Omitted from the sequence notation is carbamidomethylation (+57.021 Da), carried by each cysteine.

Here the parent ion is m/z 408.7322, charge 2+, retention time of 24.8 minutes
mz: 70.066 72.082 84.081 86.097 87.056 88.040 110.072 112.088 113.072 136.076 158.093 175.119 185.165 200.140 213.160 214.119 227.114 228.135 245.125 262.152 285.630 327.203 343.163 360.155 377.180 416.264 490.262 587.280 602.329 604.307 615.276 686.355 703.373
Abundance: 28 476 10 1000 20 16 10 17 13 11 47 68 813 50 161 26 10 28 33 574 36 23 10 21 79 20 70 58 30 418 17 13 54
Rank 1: LVNLDSR
Chance of being right: 99%
Mods: none; Chemical formula: C34H61N11O12; Theoretical neutral mass: 815.4501 Da; Intensity explained: 95%; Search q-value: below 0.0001; Measured neutral mass: 815.450 Da
Annotation: 175.119: y1 | 262.152: y2 | 377.180: y3 | 490.262: y4 | 604.307: y5 | 703.373: y6 | 213.160: b2 | 327.203: b3 | 158.093: y1-NH3 | 245.125: y2-NH3 | 360.155: y3-NH3 | 587.280: y5-NH3 | 185.165: a2 | 200.140: int NL-CO | 214.119: int VN | 228.135: int NL | 343.163: int NLD | 72.082: V immonium | 86.097: L/I immonium | 87.056: N immonium | 88.040: D immonium | 112.088: R-NH3 immonium

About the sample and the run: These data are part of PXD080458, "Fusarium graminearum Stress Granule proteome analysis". Taxonomy: Fusarium graminearum. Experimental condition: extract: stress granule-enriched fraction. Digestion of the proteins employed trypsin. The measurements were made on Q Exactive.